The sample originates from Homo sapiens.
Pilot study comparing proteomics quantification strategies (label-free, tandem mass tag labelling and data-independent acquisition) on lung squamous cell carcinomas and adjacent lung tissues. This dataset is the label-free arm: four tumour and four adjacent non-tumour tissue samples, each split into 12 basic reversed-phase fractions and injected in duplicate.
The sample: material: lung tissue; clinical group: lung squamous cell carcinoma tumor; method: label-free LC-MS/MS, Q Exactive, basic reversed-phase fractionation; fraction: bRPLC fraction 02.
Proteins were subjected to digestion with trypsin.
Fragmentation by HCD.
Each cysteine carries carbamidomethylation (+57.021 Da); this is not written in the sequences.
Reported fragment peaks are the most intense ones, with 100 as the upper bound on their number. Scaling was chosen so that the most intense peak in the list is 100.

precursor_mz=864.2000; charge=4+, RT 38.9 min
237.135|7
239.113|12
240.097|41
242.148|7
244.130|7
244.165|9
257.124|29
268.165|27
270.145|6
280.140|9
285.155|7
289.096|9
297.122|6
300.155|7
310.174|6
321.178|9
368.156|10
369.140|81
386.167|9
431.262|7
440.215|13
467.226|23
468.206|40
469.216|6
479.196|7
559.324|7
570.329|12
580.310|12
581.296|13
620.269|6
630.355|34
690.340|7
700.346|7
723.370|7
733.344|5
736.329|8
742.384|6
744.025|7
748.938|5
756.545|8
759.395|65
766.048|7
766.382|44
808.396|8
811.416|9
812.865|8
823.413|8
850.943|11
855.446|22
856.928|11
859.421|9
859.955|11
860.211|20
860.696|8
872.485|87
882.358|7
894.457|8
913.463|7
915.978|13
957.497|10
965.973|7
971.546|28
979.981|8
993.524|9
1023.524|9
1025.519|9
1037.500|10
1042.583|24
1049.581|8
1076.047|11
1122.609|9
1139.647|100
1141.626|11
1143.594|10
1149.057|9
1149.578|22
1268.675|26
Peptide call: QQEVIADKQ(deam)MSVKEDLDKVEPAVIEAQNAVK
Estimated confidence: 0.80
Next best: QQEVIADKQMSVKEDLDKVEPAVIEAQNAVK picked at isotope +1 (confidence 0.10)
Either deamidation, or the instrument picked a heavier isotope.
Protein match: Cytoplasmic dynein 1 heavy chain 1 (DYNC1H1, Q14204) | Species: Homo sapiens | Observed mass: 3452.771 Da
Peak assignments, assuming the first:
m/z 431.262: y4
m/z 559.324: y5
m/z 630.355: y6
m/z 759.395: y7
m/z 872.485: y8
m/z 971.546: y9
m/z 1042.583: y10
m/z 1139.647: y11
m/z 570.329: y11^2
m/z 1268.675: y12
m/z 1141.626: y21^2
m/z 1023.524: y28^3
m/z 257.124: b2
m/z 386.167: b3
m/z 808.396: b14^2
m/z 979.981: b17^2
m/z 742.384: y7-NH3
m/z 855.446: y8-NH3
m/z 1122.609: y11-NH3
m/z 239.113: b2-H2O
m/z 240.097: b2-NH3
m/z 368.156: b3-H2O
m/z 369.140: b3-NH3
m/z 467.226: b4-H2O
m/z 468.206: b4-NH3
m/z 580.310: b5-H2O
m/z 581.296: b5-NH3
m/z 766.382: b7-H2O
m/z 894.457: b8-H2O
m/z 856.928: b15-H2O^2
m/z 913.463: b16-H2O^2
m/z 1149.057: b20-H2O^2
m/z 1149.578: b20-NH3^2
m/z 859.955: prec-NH3^4
m/z 244.130: int DK
m/z 268.165: int PAV
m/z 285.155: int NAV
m/z 300.155: int IAD
m/z 860.211: prec-NH3^4 isotope